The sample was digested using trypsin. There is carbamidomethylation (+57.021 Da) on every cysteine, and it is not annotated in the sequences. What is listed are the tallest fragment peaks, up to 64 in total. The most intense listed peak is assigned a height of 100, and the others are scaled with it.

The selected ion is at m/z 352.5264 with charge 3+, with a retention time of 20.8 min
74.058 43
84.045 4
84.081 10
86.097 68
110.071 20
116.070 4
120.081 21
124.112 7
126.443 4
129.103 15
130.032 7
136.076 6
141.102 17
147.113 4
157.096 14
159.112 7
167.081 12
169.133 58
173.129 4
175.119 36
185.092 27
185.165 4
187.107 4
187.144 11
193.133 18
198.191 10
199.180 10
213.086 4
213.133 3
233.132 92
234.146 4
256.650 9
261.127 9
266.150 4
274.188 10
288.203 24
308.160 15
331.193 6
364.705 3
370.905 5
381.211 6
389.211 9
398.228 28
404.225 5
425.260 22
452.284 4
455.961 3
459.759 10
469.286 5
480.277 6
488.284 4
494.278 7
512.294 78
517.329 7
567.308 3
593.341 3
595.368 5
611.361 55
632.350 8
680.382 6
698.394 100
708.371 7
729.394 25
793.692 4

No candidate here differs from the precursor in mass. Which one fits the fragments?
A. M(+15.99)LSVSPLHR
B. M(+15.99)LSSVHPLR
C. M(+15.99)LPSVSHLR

It's C: M(+15.99)LPSVSHLR.

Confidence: confident, 99%
Marked peaks:
- 698.39: y6
- 233.13: a2
- 512.29: y4
- 86.10: imm L/I
- 611.36: y5
- 175.12: y1
- 398.23: y7++
- 185.09: int. PS
- 288.20: y2
- 425.26: y3
- 110.07: imm H
- 157.10: int. PS-CO
- 167.08: int. PS-H2O
- 256.65: y4++
- 261.13: b2
- 494.28: y4-H2O
- 159.11: int. SV-CO
- 331.19: precursor-CH4SO+++
- 381.21: b4-CH4SO
- 680.38: y6-H2O
- 480.28: b5-CH4SO
- 187.11: int. SV
- 213.13: y3++